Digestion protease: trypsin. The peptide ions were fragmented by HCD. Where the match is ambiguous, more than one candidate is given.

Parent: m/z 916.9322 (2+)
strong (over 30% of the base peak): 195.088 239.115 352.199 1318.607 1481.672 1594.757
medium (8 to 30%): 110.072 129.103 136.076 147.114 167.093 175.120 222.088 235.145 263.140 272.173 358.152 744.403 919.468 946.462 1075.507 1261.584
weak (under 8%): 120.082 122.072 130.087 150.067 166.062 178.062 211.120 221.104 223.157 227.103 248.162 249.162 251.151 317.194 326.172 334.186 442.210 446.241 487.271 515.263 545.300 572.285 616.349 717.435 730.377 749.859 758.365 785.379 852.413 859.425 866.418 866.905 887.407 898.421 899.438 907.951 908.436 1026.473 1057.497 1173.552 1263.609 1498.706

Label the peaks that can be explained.
ion	m/z
y1	175.120
y3	317.194
y4	446.241
y6	616.349
y7	744.403
y8	859.425
y9	946.462
y10	1075.507
y11	1261.584
y12	1318.607
y13	1481.672
y14	1594.757
y15++	866.418
b2	239.115
b3	352.199
b4	515.263
b5	572.285
b6	758.365
b7	887.407
y10-H2O	1057.497
b2-H2O	221.104
b3-H2O	334.186
a2	211.120
a4	487.271
int HL-CO	223.157
int HL	251.151
immonium H	110.072
immonium Y	136.076

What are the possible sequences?
1. THLYGWESDQAVEAAR - secure, 99%

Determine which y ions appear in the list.
y1, y3, y4, y6, y7, y8, y9, y10, y11, y12, y13, y14 and y15.

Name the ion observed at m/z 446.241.
At m/z 446.241: y4, corresponding to the last 4 residues (EAAR), charge 1+.

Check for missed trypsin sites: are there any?
Missed cleavages: none.

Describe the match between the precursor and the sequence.
theoretical_mz=916.9317; error=+0.5 ppm.